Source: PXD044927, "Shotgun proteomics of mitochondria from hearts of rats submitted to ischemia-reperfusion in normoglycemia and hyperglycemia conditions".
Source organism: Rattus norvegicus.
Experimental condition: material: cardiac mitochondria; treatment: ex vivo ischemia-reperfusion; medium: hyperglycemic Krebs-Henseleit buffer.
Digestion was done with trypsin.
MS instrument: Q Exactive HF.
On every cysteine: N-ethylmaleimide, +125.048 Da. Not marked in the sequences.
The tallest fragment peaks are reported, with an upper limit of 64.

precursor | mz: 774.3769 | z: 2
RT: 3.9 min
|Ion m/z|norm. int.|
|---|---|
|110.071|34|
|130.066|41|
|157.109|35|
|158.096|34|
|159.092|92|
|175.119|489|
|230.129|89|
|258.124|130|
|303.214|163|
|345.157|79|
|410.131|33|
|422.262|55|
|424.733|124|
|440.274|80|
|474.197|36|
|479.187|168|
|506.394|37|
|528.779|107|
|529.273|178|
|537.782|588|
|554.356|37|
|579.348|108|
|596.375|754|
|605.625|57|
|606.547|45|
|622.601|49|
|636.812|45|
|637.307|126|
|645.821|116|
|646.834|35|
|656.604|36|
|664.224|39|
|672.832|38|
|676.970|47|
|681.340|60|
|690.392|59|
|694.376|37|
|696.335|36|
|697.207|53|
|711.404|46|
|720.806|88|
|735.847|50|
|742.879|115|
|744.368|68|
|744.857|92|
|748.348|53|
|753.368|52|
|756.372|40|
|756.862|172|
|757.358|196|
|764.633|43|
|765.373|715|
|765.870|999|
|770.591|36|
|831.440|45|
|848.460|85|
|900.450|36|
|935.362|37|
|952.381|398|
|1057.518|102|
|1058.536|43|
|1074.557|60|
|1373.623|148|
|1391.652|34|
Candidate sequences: {"WASEPEHDHRKR": "near certain"}
Mods: none; Chemical formula: C66H98N24O20; Matched intensity: 77%; Bond coverage: 9 of 11; Species: Rattus norvegicus; Measured neutral mass: 1546.739 Da; Residues the ladder does not order: P5-E6, H9-R10
Marked peaks: 110.071 = H immonium, 157.109 = y1-H2O, 158.096 = y1-NH3, 159.092 = W immonium, 175.119 = y1, 230.129 = a2, 258.124 = b2, 303.214 = y2, 345.157 = b3, 422.262 = int(HRK), 424.733 = y6++, 474.197 = b4, 479.187 = int(PEHD), 528.779 = y8-H2O++, 529.273 = y8-NH3++, 537.782 = y8++, 579.348 = y4-NH3, 596.375 = y4, 636.812 = y10-H2O++, 637.307 = y10-NH3++, 645.821 = y10++, 672.832 = y11-NH3++, 681.340 = y11++, 694.376 = y5-NH3, 711.404 = y5, 765.373 = precursor-H2O++, 765.870 = precursor-NH3++, 831.440 = y6-NH3, 848.460 = y6, 952.381 = b8, 1057.518 = y8-NH3, 1074.557 = y8, 1373.623 = b11